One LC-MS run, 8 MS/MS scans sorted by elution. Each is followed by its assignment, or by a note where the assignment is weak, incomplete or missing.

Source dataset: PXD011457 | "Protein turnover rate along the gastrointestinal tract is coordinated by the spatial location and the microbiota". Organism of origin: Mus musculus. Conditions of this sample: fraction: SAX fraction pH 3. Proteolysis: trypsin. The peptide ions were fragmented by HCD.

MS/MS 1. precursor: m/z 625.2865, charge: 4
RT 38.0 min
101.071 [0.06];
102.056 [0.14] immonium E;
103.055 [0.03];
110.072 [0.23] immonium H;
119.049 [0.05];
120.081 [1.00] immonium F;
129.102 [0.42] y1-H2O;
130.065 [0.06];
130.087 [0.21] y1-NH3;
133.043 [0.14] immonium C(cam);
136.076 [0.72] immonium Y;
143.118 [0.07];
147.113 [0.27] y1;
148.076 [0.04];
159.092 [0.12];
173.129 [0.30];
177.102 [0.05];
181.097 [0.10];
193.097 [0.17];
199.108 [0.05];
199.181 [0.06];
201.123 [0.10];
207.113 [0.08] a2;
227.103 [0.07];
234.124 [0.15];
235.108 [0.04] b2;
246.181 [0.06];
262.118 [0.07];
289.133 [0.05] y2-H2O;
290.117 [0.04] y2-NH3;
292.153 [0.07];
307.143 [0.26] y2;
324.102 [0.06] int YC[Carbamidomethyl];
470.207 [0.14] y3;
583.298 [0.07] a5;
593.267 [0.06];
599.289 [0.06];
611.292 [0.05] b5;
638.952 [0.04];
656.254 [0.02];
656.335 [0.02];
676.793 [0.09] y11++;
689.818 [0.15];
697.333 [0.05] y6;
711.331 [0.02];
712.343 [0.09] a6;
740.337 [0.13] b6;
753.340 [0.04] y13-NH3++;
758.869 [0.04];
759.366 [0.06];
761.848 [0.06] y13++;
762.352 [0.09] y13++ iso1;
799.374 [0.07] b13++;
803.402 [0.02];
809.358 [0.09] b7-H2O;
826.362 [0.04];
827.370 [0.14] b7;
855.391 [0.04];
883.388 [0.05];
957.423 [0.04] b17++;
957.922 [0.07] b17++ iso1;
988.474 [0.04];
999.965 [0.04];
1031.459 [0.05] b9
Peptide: FSRGYESFGIHRC[Carbamidomethyl]SDGGIYC[Carbamidomethyl]K selected as M+2
Estimated confidence: 99%
Alternative assignments: none close
Bonds covered: 13 of 20
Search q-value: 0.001

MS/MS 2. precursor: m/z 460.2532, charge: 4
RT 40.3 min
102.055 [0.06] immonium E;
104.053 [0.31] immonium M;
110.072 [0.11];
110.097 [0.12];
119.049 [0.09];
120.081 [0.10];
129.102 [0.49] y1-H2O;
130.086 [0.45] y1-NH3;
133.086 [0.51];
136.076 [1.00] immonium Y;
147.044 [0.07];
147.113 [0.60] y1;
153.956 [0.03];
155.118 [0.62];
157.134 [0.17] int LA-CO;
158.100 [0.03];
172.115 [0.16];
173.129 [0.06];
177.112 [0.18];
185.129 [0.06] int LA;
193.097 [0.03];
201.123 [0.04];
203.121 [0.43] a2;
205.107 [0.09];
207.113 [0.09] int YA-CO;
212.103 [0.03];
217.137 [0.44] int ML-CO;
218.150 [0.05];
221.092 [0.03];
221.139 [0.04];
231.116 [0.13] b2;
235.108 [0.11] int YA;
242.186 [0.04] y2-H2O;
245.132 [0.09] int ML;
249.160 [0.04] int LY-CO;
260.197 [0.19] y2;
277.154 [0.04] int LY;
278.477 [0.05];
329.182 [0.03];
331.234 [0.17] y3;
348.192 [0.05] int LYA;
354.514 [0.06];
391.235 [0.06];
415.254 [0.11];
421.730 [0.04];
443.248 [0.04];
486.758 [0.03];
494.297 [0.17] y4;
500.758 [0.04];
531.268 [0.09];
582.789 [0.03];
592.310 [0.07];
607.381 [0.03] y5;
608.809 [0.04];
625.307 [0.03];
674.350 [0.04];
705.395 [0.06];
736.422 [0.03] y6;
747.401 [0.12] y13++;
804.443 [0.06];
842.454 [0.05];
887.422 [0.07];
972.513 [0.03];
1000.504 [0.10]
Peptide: VMLADRKGTEELYAIK selected as M+1
Estimated confidence: 99%
Alternative assignments: none close
Bonds covered: 8 of 15
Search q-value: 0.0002

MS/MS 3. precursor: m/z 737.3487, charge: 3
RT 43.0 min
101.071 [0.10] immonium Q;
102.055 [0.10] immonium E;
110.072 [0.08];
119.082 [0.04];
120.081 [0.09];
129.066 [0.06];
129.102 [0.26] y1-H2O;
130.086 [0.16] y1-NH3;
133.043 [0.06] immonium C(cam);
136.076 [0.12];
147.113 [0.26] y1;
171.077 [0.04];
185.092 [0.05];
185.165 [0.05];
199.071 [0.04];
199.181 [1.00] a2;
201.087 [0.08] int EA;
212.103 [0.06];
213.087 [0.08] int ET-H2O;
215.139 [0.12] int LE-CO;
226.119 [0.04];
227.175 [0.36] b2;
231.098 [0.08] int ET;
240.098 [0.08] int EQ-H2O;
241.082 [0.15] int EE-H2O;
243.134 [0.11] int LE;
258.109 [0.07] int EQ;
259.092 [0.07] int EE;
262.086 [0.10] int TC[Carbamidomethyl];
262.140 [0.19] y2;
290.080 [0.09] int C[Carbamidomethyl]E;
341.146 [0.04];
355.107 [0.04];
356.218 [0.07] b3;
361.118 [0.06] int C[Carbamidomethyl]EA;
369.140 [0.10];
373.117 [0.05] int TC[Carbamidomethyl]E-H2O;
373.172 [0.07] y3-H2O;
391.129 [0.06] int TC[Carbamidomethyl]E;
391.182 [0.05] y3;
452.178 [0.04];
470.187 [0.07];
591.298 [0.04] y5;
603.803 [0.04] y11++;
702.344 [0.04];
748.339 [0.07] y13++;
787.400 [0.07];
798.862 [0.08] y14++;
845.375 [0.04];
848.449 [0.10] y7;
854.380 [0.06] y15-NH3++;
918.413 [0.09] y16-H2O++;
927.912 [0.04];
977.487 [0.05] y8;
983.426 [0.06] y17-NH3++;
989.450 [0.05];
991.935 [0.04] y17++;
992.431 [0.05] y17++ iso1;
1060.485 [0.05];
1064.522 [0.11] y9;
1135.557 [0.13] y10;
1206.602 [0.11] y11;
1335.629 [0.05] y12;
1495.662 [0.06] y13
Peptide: LLEEQTC[Carbamidomethyl]EAASETRSIEDK selected as M+1
Estimated confidence: 98%
Alternative assignments: none close
Bonds covered: 14 of 18
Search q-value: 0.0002

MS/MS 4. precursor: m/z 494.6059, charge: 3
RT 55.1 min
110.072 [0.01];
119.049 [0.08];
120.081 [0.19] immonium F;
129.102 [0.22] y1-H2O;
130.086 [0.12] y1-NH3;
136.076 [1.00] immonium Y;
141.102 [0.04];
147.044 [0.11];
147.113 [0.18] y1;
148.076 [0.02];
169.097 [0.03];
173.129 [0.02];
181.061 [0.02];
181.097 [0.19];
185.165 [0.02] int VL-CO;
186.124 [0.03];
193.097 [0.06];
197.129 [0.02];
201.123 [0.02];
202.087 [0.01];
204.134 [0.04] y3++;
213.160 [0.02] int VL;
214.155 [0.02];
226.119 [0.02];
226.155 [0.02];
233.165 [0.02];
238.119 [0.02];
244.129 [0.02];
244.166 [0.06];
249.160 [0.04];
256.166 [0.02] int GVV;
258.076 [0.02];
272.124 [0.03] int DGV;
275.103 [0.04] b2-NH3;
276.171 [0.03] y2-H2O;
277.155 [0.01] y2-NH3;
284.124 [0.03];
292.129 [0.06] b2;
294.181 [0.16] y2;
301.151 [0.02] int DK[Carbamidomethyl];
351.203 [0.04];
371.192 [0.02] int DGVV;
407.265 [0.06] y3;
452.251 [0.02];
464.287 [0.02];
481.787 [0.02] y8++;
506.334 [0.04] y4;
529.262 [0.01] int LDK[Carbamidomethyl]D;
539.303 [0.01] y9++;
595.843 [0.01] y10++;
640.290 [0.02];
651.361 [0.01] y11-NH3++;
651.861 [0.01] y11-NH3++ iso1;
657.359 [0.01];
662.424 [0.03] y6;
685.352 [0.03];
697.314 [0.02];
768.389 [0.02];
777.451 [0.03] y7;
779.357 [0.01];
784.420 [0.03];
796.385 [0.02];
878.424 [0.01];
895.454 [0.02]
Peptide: YQLDK[Carbamidomethyl]DGVVLFK
Estimated confidence: 70%
Alternative assignments: none close

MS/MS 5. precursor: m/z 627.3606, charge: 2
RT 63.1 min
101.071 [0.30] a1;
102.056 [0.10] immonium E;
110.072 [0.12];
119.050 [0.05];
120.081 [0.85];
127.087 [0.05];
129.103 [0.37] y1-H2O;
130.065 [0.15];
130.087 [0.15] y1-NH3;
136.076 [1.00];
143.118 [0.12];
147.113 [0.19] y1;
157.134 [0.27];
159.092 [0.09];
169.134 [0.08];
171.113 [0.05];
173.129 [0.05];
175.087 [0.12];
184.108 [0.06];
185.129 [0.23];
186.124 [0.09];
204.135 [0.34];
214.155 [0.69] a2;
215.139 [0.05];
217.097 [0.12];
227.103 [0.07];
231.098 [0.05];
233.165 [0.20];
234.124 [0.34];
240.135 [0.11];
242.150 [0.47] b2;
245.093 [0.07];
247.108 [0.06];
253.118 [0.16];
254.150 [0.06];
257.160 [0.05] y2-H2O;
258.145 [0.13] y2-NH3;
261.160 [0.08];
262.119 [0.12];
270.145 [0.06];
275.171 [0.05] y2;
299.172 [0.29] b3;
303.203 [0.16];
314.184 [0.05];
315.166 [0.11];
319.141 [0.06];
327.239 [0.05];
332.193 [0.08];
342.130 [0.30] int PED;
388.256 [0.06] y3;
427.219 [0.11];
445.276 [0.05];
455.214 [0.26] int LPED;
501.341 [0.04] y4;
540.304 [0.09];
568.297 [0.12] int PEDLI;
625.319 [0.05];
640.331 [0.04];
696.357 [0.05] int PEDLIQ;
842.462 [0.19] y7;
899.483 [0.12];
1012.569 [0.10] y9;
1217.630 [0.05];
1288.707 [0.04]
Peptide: [Carbamidomethyl]-AIGLPEDLIQK
Estimated confidence: 55%
Alternative assignments: AIGLPED[Carbamidomethyl]LIQK 5%

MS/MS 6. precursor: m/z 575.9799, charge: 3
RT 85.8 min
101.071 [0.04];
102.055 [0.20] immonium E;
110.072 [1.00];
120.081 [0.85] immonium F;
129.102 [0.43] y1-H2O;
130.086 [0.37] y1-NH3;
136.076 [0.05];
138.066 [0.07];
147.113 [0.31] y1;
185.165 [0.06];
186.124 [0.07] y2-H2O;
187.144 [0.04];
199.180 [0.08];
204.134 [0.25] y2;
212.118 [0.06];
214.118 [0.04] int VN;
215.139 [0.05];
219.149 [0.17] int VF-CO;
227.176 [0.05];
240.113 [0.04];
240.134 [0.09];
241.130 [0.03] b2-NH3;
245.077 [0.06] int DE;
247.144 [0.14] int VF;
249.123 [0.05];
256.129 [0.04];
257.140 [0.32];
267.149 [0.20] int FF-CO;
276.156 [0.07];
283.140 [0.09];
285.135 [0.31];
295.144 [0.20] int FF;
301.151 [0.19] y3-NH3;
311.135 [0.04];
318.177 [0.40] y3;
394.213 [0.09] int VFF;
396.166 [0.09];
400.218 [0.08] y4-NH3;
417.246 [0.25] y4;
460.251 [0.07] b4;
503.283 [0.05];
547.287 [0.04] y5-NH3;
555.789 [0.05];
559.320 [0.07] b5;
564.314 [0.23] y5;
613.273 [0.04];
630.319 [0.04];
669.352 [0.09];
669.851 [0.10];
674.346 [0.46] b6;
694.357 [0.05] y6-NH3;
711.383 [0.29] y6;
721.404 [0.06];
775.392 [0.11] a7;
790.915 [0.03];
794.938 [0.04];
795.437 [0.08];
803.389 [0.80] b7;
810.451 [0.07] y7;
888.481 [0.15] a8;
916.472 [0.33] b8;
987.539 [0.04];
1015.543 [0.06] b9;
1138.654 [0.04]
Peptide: TRTTVDELVFFVNGK
Estimated confidence: 99%
Alternative assignments: none close
Bonds covered: 11 of 14
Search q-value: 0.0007

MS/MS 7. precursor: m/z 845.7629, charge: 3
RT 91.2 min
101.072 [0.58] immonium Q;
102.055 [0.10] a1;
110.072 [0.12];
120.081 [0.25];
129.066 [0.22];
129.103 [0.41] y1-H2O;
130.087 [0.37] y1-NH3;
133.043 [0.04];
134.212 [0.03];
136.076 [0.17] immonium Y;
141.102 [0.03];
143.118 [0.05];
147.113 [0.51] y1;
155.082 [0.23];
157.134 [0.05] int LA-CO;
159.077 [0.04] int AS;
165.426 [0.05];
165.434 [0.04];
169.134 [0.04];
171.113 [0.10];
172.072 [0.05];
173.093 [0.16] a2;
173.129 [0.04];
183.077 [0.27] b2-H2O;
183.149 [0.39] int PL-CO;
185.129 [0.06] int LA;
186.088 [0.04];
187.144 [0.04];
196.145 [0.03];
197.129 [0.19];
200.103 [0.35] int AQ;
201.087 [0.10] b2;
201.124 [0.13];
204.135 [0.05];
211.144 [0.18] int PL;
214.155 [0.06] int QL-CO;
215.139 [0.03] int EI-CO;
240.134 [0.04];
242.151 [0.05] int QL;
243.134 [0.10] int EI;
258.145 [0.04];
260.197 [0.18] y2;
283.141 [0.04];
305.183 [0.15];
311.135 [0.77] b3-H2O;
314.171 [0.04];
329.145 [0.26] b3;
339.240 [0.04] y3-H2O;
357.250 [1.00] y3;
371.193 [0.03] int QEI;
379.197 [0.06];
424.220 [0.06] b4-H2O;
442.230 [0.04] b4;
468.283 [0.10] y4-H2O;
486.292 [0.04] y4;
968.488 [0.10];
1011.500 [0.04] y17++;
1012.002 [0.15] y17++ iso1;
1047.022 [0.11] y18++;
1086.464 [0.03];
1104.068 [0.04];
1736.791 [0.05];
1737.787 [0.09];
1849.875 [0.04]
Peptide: EAQLASSQEIVRSYEDELEPLK selected as M+1
Estimated confidence: 85%
Alternative assignments: none close
Bonds covered: 8 of 21
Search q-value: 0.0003

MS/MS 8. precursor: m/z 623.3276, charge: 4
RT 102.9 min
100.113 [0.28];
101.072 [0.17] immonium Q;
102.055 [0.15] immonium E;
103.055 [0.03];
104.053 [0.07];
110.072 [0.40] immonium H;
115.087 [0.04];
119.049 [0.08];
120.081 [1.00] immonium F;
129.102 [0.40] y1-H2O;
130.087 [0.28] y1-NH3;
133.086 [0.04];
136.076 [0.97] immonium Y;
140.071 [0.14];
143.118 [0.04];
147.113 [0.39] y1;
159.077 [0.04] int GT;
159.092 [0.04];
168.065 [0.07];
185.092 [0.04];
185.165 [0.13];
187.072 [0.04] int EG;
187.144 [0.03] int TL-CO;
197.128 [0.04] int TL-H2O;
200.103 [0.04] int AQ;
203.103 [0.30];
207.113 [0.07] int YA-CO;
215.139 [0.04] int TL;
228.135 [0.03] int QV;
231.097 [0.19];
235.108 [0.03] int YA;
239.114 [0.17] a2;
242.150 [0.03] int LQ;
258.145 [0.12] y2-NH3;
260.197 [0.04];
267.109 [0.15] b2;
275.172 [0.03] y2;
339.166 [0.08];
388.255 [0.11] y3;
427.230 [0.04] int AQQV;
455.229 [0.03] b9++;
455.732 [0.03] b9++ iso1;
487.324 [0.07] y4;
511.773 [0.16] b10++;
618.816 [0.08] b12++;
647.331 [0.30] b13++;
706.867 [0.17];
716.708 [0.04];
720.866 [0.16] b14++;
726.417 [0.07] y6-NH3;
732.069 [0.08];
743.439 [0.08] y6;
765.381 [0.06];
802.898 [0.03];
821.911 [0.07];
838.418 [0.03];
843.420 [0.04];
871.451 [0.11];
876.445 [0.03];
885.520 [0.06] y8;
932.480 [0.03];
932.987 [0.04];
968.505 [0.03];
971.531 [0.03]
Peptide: HEGTGGRTLLVDGFYAAQQVLQK selected as M+2
Estimated confidence: 90%
Alternative assignments: none close
Bonds covered: 12 of 22
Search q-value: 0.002